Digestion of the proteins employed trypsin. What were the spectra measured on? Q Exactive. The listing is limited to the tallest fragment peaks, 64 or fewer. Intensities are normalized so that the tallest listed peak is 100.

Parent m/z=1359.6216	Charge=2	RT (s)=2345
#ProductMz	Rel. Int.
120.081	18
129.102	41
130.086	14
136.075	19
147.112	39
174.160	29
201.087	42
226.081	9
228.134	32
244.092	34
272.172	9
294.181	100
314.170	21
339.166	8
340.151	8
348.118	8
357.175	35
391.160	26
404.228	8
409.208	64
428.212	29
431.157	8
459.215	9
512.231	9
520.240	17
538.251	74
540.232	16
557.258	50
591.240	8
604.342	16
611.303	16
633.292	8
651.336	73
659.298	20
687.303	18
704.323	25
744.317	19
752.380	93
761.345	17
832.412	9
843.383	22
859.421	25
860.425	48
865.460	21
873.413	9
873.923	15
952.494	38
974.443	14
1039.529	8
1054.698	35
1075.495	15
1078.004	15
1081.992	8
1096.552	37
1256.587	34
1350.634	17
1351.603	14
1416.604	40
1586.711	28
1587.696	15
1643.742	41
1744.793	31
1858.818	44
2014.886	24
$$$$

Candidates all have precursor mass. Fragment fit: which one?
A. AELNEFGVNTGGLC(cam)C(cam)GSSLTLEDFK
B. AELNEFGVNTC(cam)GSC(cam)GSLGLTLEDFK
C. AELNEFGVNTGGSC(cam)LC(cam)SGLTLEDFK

A

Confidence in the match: 0.99
Fragment assignments: 147.112 -> y1+, 294.181 -> y2+, 409.208 -> y3+, 538.251 -> y4+, 651.336 -> y5+, 752.380 -> y6+, 865.460 -> y7+, 952.494 -> y8+, 1039.529 -> y9+, 1096.552 -> y10+, 1256.587 -> y11+, 1416.604 -> y12+, 1586.711 -> y14+, 1643.742 -> y15+, 1744.793 -> y16+, 1858.818 -> y17+, 2014.886 -> y19+, 201.087 -> b2+, 314.170 -> b3+, 428.212 -> b4+, 557.258 -> b5+, 704.323 -> b6+, 761.345 -> b7+, 860.425 -> b8+, 974.443 -> b9+, 1075.495 -> b10+, 129.102 -> y1-H2O+, 130.086 -> y1-NH3+, 520.240 -> y4-H2O+, 540.232 -> b5-NH3+, 687.303 -> b6-NH3+, 744.317 -> b7-NH3+, 843.383 -> b8-NH3+, 832.412 -> a8+, 1350.634 -> prec-H2O++, 226.081 -> int(NE-H2O), 228.134 -> int(LN), 244.092 -> int(NE), 339.166 -> int(ELN-H2O), 357.175 -> int(ELN), 391.160 -> int(NEF), 120.081 -> F immonium